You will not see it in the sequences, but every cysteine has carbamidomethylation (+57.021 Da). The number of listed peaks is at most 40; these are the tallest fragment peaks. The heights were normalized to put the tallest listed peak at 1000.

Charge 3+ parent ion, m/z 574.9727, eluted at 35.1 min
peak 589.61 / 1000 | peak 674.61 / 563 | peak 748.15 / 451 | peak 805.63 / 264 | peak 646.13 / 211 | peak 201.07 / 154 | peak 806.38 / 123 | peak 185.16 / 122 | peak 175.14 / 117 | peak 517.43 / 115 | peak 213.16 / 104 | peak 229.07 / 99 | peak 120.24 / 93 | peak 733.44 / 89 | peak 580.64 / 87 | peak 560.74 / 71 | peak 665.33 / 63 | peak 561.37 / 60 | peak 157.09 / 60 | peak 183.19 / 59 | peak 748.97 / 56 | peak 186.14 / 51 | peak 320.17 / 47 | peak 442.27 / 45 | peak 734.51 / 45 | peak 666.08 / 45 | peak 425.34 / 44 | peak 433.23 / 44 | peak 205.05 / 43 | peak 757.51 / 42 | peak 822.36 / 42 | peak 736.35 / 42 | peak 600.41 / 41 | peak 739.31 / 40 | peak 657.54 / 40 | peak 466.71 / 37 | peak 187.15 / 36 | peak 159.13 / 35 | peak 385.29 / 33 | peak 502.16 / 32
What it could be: {"LDFGIGSGSRPGHPVAR": "confident"}
PTMs: none
Chemical formula: C75H119N25O22
Calculated mass: 1721.8962 Da
Share of listed intensity explained: 74%
Bond coverage: 10 of 16
Measured neutral mass: 1721.896 Da
Marked peaks: immonium F 120.24 | y1-H2O 157.09 | y1 175.14 | a2 201.07 | b2 229.07 | b4 433.23 | y4 442.27 | y10++ 517.43 | y11++ 560.74 | y12-H2O++ or y12-NH3++ 580.64 | y12++ 589.61 | y13++ 646.13 | y14++ 674.61 | y7 733.44 | y7 isotope 734.51 | y15++ 748.15 | y16++ 805.63

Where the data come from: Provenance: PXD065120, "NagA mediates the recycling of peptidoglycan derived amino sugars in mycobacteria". The sample was taken from Mycolicibacterium smegmatis. Sample conditions: material: whole cells; medium: Middlebrook 7H9; time: mid-exponential phase (OD600 0.8); genotype: wild type. Proteins were digested with trypsin. The mass spectrometer was Orbitrap Fusion. Fragment tolerance: 0.5 m/z.